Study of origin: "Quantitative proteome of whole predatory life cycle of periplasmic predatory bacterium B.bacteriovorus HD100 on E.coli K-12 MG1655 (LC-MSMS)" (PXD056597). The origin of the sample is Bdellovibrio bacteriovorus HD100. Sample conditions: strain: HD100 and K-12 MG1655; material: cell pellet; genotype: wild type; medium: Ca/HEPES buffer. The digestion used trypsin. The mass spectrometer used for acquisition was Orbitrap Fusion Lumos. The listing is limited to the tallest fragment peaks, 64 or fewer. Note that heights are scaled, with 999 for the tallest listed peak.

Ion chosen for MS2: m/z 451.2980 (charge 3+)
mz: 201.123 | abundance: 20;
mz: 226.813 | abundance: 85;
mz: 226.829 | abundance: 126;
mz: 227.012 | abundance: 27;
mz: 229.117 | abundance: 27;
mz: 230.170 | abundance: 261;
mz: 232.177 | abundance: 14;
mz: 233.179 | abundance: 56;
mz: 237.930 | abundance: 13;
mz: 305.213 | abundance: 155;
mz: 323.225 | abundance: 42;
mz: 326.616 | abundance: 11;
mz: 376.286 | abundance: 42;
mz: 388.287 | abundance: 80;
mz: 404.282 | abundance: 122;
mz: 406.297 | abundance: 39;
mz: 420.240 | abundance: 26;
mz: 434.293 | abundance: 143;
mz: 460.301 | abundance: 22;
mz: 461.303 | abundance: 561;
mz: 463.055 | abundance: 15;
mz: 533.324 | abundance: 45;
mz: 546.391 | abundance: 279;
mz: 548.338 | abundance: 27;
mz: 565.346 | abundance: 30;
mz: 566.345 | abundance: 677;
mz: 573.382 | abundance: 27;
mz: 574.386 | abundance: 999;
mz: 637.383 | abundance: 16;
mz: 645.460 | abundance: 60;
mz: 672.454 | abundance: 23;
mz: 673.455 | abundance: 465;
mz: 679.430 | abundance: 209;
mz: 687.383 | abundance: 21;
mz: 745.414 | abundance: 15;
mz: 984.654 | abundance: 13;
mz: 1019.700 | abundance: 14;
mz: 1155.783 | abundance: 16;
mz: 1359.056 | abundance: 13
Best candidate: [TMTpro]-VGLVLDK[TMTpro] (confidence 90%)
Modifications: a TMTpro tag on the N-terminus and a TMTpro tag on K7
Explained intensity: 78%
Bonds covered: 5 of 6
Peaks accounted for: {"201.12": "internal LD-28", "229.12": "internal LD", "305.21": "cleaved tag", "376.29": "a1", "404.28": "b1", "434.29": "y1-17", "461.30": "b2", "546.39": "a3", "548.34": "y2-18", "566.35": "y2", "574.39": "b3", "645.46": "a4", "673.46": "b4", "679.43": "y3"}